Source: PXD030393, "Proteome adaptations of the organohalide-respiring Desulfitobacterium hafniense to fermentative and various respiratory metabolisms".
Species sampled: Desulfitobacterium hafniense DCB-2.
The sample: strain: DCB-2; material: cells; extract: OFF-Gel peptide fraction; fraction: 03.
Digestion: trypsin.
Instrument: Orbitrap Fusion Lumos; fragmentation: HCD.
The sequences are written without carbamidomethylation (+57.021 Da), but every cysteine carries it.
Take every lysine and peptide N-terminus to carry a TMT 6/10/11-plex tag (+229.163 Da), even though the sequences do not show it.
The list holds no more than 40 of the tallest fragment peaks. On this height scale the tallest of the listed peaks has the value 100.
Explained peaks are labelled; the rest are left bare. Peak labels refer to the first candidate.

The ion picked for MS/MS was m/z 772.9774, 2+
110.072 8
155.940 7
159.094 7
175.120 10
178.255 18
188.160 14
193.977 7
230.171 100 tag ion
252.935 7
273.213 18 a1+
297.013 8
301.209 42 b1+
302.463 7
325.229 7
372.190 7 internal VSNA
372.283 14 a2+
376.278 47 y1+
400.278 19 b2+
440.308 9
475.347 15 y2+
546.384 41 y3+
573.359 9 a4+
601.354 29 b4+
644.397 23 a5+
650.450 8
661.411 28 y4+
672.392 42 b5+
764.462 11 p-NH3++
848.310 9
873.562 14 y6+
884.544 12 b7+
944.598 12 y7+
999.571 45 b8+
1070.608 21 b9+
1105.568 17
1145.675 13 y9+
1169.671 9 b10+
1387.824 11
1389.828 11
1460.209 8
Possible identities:
1. AVSNAVIDAVK | 99%
PTMs: only the fixed ones | Elemental formula: C63[13C]8H123N15[15N]2O20 | Calculated mass: 1543.9339 Da | Share of listed intensity explained: 77% | Backbone bonds with an ion: 8 of 10 | Observed mass: 1543.940 Da